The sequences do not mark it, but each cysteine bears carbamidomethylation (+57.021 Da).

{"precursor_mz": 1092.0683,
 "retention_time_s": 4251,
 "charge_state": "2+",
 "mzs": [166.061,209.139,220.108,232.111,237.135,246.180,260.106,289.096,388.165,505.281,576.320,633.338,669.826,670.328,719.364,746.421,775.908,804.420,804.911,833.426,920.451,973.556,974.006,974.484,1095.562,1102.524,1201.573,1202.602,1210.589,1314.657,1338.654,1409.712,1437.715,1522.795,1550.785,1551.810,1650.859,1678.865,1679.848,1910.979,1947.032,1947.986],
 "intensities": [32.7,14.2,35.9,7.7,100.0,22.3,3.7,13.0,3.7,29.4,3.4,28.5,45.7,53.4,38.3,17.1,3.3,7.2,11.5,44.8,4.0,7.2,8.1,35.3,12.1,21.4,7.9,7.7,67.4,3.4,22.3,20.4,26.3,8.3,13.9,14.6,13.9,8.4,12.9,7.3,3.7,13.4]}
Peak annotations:
209.139: a2
232.111: CV-CO internal
237.135: b2
246.180: y2
260.106: CV internal
289.096: GAC internal
388.165: GACV internal
505.281: y4
576.320: y5
633.338: y6
669.826: b11++
670.328: b11++ isotope
719.364: b12++
746.421: y7
775.908: b13++
804.420: b14++
833.426: b7
973.556: y9
974.006: y17++
1095.562: b9
1210.589: b10
1338.654: b11
1409.712: a12
1437.715: b12
1550.785: b13
1650.859: a15
1678.865: b15
1947.032: y17
Leading candidate: VHPDRLDYVDQVLGACVVK, 99%
Calculated mass: 2182.1205 Da
Matched intensity: 75%
Bond coverage: 10 of 18
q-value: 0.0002
Neutral mass: 2182.122 Da
Order not fixed by the main ion series: V1-H2, P3-D7, Y8-V9, C16-V17, V18-K19

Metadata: Species: Arabidopsis thaliana. The protease here was trypsin. Acquired on Q Exactive.